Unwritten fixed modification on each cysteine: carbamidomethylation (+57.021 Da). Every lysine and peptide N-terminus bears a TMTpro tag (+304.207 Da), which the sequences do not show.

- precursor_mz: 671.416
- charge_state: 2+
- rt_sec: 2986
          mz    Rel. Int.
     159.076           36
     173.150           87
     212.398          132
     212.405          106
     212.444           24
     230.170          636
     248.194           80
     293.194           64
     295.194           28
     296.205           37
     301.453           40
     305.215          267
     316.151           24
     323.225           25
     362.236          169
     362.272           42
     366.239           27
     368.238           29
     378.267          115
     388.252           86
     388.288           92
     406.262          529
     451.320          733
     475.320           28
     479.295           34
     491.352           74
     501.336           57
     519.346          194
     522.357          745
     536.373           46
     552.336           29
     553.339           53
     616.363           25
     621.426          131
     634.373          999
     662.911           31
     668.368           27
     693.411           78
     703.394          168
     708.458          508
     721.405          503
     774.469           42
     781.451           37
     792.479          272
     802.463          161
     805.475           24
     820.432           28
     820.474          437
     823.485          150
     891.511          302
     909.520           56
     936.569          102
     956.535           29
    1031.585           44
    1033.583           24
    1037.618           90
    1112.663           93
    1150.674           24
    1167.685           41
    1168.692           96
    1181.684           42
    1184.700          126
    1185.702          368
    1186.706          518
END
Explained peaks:
y1 +K: 451.320
y2 +A: 522.357
y3 +V: 621.426
y4 +S: 708.458
y5 +D: 823.485
y6 +L: 936.569
b1 +T: 406.262
b2 +L: 519.346
b3 +D: 634.373
b4 +S: 721.405
b5 +V: 820.474
b6 +A: 891.511
y5-H2O: 805.475
b2-H2O: 501.336
b3-H2O: 616.363
b4-H2O: 703.394
b5-H2O: 802.463
a1: 378.267
a2: 491.352
a4: 693.411
a5: 792.479
internal LDS: 316.151
cleaved tag: 305.215
Call: TLDSVAK
Certainty: 0.99
Modifications: only the fixed ones | Monoisotopic mass: 1340.8161 Da | Share of listed intensity explained: 64% | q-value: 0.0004 | Protein's organism: Mus musculus | Measured neutral mass: 1340.817 Da | Residues the ladder does not order: none

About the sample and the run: organism=Mus musculus. Experimental condition: run type: fraction series; material: leukemia cells from xenograft; health: CRLF2-rearranged Ph-like B-cell acute lymphoblastic leukemia; treatment: ruxolitinib in vivo; extract: TiO2 phosphopeptide enrichment; mixed channels: ruxolitinib 0, 3, 7, 28, 56 days in two xenograft models; fraction: 17. The sample was digested using trypsin. Instrument = Q Exactive HF; fragmentation = HCD.